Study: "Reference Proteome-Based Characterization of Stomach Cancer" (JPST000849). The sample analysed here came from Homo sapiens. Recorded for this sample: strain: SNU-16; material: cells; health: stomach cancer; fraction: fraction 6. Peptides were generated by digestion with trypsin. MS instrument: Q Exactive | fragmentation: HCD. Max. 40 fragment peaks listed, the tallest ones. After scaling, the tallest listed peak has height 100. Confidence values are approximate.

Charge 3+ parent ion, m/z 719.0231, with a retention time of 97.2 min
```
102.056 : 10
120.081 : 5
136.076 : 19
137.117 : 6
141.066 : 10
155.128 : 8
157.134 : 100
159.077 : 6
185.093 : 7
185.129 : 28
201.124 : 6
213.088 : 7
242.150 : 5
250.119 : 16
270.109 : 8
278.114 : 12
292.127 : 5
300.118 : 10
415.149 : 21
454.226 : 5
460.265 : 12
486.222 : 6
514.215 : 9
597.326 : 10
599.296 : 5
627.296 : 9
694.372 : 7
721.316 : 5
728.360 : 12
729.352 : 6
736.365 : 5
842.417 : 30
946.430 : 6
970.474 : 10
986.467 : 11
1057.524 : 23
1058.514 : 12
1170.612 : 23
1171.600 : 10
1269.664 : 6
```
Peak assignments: 102.056 (E immonium); 120.081 (F immonium); 137.117 (y1-H2O+); 141.066 (int GT-H2O); 155.128 (y1+); 157.134 (a2+); 159.077 (int GT); 185.093 (int PD-CO); 185.129 (b2+); 201.124 (int LS); 213.088 (int PD); 242.150 (b3+); 300.118 (int PDS); 415.149 (int PDSD); 454.226 (b5-H2O+); 460.265 (y4+); 514.215 (int PDSDV); 597.326 (y5+); 627.296 (int PDSDVL); 728.360 (y6+); 736.365 (y13++); 842.417 (y15++); 970.474 (y8+); 1057.524 (y9+); 1170.612 (y10+); 1269.664 (y11+)
Assignment: AIGTEPDSDVLSEIMHSFAK(+8)
Conf.: very strong
Modifications: a heavy SILAC label on K20
Elemental formula: C87[13C]6H147N21[15N]2O33S
Precursor mass error: +3.7 ppm
Matched intensity: 75%
Backbone bonds with an ion: 12 of 19
From protein: Importin-5 (IPO5, O00410)
Location: 756-775
Residues the ladder does not order: A1-I2, T4-E5, P6-D7, S8-D9, E13-I14, S17-A19